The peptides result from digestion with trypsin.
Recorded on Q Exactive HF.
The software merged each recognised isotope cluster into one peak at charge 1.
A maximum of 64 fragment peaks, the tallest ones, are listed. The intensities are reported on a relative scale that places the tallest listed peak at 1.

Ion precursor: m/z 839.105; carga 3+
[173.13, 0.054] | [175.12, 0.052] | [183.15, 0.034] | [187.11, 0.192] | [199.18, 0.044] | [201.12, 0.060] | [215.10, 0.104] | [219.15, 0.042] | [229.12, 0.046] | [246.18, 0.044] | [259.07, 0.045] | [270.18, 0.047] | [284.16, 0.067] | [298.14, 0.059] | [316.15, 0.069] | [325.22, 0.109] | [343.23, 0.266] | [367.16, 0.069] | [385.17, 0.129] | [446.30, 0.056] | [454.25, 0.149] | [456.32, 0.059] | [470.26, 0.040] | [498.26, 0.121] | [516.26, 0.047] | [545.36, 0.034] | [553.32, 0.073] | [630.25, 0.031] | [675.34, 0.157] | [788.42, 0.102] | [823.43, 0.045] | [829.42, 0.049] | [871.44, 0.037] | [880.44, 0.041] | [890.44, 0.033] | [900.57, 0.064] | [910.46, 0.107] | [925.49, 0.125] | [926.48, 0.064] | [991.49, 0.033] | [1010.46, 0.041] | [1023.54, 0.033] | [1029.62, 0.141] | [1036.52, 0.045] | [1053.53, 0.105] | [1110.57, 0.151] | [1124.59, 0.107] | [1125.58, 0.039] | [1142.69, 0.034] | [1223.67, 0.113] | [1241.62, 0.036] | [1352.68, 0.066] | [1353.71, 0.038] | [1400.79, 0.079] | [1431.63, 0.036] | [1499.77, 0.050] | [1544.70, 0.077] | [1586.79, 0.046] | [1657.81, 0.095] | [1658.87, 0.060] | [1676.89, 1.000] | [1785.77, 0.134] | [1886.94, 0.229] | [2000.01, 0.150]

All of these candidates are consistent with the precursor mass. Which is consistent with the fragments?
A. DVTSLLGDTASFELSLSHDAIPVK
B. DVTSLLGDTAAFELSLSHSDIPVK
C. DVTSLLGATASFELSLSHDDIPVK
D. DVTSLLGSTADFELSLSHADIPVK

Option C.

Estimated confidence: high, 99%
Assignments:
  246.18 y2
  343.23 y3
  456.32 y4
  823.43 y7
  910.46 y8
  1023.54 y9
  1110.57 y10
  1223.67 y11
  1352.68 y12
  1499.77 y13
  1586.79 y14
  1657.81 y15
  829.42 y15²⁺
  1886.94 y18
  2000.01 y19
  215.10 b2
  316.15 b3
  516.26 b5
  871.44 y16-NH3²⁺
  298.14 b3-H2O
  385.17 b4-H2O
  498.26 b5-H2O
  187.11 a2